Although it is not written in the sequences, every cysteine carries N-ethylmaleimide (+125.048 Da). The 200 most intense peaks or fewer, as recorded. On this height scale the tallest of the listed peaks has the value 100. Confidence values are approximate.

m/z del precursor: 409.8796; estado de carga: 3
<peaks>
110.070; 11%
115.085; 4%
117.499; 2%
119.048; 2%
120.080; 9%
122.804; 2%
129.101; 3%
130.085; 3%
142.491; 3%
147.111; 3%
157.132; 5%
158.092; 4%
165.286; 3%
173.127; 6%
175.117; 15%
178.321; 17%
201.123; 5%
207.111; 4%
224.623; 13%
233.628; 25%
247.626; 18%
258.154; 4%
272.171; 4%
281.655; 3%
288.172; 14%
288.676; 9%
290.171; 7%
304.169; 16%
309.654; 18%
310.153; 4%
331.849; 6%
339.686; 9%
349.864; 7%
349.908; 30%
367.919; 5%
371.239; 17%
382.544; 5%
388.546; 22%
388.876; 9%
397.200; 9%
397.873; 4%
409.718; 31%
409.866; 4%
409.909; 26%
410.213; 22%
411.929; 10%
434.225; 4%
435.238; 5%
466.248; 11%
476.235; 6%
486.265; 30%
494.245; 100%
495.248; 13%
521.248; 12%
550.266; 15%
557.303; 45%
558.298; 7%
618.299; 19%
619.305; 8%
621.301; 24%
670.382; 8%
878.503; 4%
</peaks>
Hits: {"ERAHLADLM(ox)R": "99%"}
Modified residues: oxidation on M9
Chemical formula: C50H86N18O16S
Calculated mass: 1226.6190 Da
Intensity explained: 51%
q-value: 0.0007
Precursor neutral mass: 1226.617 Da
Order not fixed by the main ion series: E1-H4, L8-M9
Ions assigned: b4 (494.245) | y5-64 (557.303) | y4-64 (486.265) | y5 (621.301) | parent-64^3 (388.546) | b4^2 (247.626) | y3-64 (371.239) | b5^2 (304.169) | y4 (550.266) | y1 (175.117) | b4 isotope (495.248) | imm. H (110.070) | a4 (466.248) | b6^2 (339.686) | parent-64^3 isotope (388.876) | b7^2 (397.200) | y6-64 (670.382) | b4-18 (476.235) | y3 (435.238) | a2 (258.154) | y1-17 (158.092)

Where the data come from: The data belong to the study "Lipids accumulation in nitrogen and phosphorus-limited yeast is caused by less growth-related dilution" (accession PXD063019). The study covers Yarrowia lipolytica and Rhodotorula toruloides. Enzyme: trypsin. Fragmentation was carried out by HCD.